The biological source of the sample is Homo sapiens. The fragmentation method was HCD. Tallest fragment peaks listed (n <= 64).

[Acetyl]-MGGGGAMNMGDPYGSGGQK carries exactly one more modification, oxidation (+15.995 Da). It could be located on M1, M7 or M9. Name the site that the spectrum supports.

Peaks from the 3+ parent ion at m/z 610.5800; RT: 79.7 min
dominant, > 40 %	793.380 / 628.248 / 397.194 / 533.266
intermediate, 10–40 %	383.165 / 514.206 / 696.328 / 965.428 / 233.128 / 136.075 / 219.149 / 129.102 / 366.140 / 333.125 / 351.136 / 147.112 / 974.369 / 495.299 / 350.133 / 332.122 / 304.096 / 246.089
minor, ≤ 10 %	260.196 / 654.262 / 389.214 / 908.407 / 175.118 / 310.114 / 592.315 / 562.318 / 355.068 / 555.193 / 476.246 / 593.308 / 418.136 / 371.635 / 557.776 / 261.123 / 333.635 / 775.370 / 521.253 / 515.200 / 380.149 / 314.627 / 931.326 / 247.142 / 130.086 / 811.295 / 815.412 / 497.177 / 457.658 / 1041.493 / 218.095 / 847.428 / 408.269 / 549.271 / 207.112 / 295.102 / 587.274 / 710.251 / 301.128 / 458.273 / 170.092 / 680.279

It is on M1, making the peptide [Acetyl]-M[Oxidation]GGGGAMNMGDPYGSGGQK. With the modification on M1 there is a fit to b3 at 304.096 and b5 at 418.136; with it on M7 there is not. The modification must be on M1, not on M9, to fit b3 at 304.096 and b5 at 418.136.

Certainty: 0.85
Next best: [Acetyl]-MGGGGAM[Oxidation]NMGDPYGSGGQK, 0.05; [Acetyl]-MGGGGAMNM[Oxidation]GDPYGSGGQK, 0.05
Matched peaks, assuming the first: [(793.380, "y8"), (397.194, "y8++"), (533.266, "y6"), (696.328, "y7"), (965.428, "y10"), (136.075, "imm. Y"), (129.102, "y1-H2O"), (147.112, "y1"), (304.096, "b3"), (389.214, "y4"), (908.407, "y9"), (476.246, "y5"), (418.136, "b5"), (775.370, "y8-H2O"), (130.086, "y1-NH3")]